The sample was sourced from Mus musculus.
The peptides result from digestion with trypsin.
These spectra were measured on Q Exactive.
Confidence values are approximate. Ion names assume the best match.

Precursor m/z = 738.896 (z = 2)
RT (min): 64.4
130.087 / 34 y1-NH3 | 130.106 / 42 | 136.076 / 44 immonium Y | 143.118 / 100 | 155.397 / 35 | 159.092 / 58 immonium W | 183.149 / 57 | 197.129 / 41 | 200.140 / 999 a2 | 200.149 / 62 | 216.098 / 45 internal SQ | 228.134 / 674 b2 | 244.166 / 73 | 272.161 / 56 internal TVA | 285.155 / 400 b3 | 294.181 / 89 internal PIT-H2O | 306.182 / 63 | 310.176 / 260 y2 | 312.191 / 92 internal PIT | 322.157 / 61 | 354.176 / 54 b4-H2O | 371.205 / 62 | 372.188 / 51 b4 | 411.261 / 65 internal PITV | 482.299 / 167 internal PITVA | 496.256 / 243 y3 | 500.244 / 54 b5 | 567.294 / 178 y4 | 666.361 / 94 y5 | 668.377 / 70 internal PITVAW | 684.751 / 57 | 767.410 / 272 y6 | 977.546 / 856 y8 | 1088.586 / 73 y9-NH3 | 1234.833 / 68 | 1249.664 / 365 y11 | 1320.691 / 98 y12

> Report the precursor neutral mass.
That works out to 1475.777 Da: (m/z − 1.00728) × 2.

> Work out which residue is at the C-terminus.
Residue: lysine (K).

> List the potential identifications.
[Carbamidomethyl]-VAGSQPITVAWYK (0.85)